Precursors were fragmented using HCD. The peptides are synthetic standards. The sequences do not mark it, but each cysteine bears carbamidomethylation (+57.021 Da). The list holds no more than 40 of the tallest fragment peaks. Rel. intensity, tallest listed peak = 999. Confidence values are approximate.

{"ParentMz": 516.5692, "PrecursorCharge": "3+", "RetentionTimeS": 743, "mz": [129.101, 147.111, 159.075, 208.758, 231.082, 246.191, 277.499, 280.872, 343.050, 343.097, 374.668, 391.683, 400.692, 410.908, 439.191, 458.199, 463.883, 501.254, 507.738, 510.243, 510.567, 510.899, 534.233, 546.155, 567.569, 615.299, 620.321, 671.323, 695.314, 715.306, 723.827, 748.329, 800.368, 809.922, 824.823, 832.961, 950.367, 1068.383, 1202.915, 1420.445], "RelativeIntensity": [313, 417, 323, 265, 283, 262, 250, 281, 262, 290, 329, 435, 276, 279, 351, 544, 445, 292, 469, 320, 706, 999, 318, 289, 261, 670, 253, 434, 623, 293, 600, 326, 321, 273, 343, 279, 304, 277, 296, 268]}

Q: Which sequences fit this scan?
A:
#1 TGCKSVDECNLHK | secure, 99%

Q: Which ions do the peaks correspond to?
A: y1-H2O at 129.101; y1 at 147.111; b2 at 159.075; b7(2+) at 374.668; y6-H2O(2+) at 391.683; y6(2+) at 400.692; b8(2+) at 439.191; y7(2+) at 458.199; y8(2+) at 507.738; p-H2O(3+) at 510.567; p-NH3(3+) at 510.899; b5 at 534.233; y10(2+) at 615.299; y5 at 671.323; y11(2+) at 695.314; y12-NH3(2+) at 715.306; y12(2+) at 723.827; b7 at 748.329; y6 at 800.368

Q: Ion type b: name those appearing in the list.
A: b2, b5, b7 and b8.

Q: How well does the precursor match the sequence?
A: Theoretical m/z 516.5695; mass error -0.7 ppm.

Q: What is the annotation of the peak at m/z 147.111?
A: Peak at m/z 147.111, assigned y1: the last residue (K), charge 1+.

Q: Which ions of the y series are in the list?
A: y1, y5, y6, y7, y8, y10, y11 and y12.